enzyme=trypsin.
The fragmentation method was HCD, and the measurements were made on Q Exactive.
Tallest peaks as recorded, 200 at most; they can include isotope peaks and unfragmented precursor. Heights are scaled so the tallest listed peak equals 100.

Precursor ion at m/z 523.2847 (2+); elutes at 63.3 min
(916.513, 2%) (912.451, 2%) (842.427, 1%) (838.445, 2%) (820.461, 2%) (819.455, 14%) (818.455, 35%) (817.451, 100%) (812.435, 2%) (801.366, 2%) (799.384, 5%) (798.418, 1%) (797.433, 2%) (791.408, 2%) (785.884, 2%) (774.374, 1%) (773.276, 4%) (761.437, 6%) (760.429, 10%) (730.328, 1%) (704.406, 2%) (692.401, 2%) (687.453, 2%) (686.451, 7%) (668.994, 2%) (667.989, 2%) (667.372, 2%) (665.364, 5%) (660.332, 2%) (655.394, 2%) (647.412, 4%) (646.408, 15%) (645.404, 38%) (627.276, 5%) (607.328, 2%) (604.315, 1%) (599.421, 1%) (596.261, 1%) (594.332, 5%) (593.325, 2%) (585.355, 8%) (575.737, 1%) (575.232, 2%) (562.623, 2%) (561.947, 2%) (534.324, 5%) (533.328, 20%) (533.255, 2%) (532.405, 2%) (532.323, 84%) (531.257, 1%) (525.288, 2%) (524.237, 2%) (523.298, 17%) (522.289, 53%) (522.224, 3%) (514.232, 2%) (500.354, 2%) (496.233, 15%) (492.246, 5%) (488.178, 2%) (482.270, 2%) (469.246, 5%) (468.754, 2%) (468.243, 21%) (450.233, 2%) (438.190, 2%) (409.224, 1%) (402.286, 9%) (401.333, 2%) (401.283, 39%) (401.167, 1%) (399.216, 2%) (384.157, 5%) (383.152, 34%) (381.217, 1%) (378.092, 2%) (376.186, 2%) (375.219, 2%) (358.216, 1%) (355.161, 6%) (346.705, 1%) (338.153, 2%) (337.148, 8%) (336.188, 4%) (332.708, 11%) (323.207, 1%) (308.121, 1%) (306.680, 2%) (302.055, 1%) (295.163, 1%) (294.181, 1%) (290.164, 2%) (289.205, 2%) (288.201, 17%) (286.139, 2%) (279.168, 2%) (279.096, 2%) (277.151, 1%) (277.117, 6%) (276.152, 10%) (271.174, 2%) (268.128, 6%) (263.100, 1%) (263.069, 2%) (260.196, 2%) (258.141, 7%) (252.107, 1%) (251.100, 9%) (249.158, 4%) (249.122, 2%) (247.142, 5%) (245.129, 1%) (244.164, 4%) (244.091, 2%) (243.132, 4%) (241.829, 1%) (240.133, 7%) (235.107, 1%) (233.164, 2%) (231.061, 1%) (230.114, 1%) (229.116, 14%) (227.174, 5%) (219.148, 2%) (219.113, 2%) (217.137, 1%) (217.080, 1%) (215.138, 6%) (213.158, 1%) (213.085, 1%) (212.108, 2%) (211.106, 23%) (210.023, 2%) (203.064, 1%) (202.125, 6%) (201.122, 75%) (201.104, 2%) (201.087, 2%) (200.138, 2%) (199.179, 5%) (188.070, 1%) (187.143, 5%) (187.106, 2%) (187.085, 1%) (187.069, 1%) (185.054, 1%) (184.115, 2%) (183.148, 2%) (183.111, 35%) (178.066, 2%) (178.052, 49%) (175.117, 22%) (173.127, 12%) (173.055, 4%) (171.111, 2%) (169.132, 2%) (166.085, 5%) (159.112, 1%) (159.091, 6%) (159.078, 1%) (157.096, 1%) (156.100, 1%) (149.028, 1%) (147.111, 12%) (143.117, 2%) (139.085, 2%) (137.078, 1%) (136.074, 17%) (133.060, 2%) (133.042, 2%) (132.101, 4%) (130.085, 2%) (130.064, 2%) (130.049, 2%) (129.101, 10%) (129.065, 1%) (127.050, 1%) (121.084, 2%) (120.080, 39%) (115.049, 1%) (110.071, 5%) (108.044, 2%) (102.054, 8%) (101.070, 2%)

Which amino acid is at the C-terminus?
R = arginine.

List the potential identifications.
EVGDIMLIR - 99%

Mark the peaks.
175.117 (y1+ +R) | 288.201 (y2+ +I) | 401.283 (y3+ +L) | 532.323 (y4+ +M) | 645.404 (y5+ +I) | 323.207 (y5++) | 760.429 (y6+ +D) | 817.451 (y7+ +G) | 916.513 (y8+ +V) | 229.116 (b2+ +EV) | 286.139 (b3+ +G) | 271.174 (y2-NH3+) | 211.106 (b2-H2O+) | 268.128 (b3-H2O+) | 383.152 (b4-H2O+) | 496.233 (b5-H2O+) | 627.276 (b6-H2O+) | 102.054 (a1+) | 201.122 (a2+) | 258.141 (a3+) | 129.101 (VG-CO internal) | 157.096 (VG internal) | 173.055 (GD internal) | 199.179 (LI-CO internal) | 217.137 (IM-CO internal) | 227.174 (LI internal) | 245.129 (IM internal) | 202.125 (a2+ 13C) | 212.108 (b2-H2O+ 13C) | 289.205 (y2+ 13C) | 384.157 (b4-H2O+ 13C) | 402.286 (y3+ 13C) | 533.328 (y4+ 13C) | 646.408 (y5+ 13C) | 647.412 (y5+ 13C2) | 761.437 (y6+ 13C) | 818.455 (y7+ 13C) | 819.455 (y7+ 13C2) | 820.461 (y7+ 13C3)